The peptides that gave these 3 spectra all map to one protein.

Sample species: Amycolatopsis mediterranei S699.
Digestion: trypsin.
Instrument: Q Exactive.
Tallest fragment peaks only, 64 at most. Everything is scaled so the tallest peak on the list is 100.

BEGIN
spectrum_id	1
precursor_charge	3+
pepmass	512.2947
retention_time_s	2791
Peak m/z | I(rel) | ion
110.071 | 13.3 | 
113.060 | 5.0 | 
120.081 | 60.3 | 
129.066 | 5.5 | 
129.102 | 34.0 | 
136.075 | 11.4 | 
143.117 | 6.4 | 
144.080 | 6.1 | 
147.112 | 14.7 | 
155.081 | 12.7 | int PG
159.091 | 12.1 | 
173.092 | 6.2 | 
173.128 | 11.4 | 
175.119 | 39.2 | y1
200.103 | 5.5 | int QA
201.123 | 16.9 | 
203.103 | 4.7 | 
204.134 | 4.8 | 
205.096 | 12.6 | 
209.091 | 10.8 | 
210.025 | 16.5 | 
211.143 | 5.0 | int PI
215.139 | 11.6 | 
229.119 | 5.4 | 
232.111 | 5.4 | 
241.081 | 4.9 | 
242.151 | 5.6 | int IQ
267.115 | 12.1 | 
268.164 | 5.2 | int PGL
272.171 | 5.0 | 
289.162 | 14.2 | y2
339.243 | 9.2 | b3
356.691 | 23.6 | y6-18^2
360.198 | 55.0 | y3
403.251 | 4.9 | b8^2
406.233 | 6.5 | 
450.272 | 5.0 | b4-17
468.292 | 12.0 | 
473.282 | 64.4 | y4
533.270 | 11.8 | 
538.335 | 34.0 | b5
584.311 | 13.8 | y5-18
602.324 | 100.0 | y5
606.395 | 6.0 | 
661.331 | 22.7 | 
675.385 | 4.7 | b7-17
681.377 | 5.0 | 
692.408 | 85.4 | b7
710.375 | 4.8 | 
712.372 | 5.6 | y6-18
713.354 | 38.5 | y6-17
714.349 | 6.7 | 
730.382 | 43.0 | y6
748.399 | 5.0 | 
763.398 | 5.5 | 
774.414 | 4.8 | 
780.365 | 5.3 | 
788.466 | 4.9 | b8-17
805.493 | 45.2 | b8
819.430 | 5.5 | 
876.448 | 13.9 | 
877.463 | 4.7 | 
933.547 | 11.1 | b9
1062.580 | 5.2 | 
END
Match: KPIQAPGLQELANR
Estimated probability: 99%

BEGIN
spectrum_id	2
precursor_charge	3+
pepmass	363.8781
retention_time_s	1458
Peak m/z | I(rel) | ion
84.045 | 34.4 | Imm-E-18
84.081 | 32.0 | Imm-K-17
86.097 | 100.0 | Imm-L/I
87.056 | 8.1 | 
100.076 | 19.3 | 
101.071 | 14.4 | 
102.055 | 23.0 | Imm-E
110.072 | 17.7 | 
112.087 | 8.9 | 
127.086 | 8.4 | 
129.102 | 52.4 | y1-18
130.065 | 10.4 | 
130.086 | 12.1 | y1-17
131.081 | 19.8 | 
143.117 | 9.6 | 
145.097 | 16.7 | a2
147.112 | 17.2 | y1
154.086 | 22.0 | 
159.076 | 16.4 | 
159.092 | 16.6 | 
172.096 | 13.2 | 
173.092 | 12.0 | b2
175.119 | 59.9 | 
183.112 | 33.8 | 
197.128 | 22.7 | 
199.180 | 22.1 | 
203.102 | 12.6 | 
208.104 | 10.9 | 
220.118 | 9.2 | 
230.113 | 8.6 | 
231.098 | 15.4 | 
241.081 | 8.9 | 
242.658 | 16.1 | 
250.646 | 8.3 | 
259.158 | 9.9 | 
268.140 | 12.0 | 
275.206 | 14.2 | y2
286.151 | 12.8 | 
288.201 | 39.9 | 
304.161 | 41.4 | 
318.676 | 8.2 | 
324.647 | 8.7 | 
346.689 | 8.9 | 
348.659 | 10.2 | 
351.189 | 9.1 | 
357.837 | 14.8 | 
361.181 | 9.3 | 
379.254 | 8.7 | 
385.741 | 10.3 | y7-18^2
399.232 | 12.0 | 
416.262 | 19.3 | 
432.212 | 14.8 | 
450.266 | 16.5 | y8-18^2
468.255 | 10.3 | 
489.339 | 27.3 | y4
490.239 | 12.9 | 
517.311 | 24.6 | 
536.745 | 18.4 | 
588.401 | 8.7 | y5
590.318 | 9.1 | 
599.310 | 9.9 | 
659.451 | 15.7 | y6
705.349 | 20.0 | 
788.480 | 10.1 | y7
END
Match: ATEEAVTLKK
Estimated probability: 99%

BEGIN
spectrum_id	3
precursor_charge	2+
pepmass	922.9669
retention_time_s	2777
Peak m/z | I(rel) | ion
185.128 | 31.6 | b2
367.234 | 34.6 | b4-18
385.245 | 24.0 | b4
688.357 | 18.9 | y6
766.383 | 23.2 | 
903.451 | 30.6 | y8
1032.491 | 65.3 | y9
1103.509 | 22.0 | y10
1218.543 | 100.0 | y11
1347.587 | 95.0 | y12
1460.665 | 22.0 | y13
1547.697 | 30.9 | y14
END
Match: ALLSLEDAESQEELAAR
Estimated probability: 99%

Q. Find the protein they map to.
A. Chromosome partitioning protein ParB (RAM_47990, A0A9R0P7Y0).

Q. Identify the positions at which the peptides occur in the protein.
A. ALLSLEDAESQEELAAR (223-239), ATEEAVTLKK (249-258), KPIQAPGLQELANR (271-284).

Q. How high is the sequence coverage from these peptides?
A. 12% (41 of 333 residues).